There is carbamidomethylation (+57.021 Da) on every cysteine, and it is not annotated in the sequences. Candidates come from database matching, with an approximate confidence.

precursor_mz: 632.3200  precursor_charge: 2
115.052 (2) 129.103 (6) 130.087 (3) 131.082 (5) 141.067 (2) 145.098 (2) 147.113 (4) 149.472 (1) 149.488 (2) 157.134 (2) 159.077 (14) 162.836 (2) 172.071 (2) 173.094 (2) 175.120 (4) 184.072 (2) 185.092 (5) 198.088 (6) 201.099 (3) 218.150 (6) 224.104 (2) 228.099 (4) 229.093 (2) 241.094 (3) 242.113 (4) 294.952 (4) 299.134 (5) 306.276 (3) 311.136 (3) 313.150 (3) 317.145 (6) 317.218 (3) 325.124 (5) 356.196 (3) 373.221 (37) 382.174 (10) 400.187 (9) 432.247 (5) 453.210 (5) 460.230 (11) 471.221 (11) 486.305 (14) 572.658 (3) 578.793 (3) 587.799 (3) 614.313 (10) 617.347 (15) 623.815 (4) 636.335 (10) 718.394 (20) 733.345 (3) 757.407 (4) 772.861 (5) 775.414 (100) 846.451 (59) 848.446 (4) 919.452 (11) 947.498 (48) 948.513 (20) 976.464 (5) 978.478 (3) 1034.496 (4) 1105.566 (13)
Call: ASGTTAGTMLPTR (confidence 0.99)
Elemental formula: C51H90N16O19S; Calculated monoisotopic mass: 1262.6289 Da; Share of listed intensity explained: 67%; Bonds covered: 9 of 12; Measured neutral mass: 1262.625 Da; Order not shown by the fragments: A1-S2, G3-T4, P11-T12
Marked peaks: a2 (131.082); b2-H2O (141.067); internal TA-CO (145.098); b2 (159.077); internal TA (173.094); y1 (175.120); b3-H2O (198.088); b4-H2O (299.134); b4 (317.145); y3-NH3 (356.196); y3 (373.221); b5-H2O (400.187); b6-H2O (471.221); y4 (486.305); y12-H2O²⁺ (587.799); y5 (617.347); precursor-NH3²⁺ (623.815); y6 (718.394); y7-H2O (757.407); y7 (775.414); y8 (846.451); y9 (947.498); y11 (1105.566)

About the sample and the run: The analysed material came from Homo sapiens. Spectra were acquired by HCD fragmentation.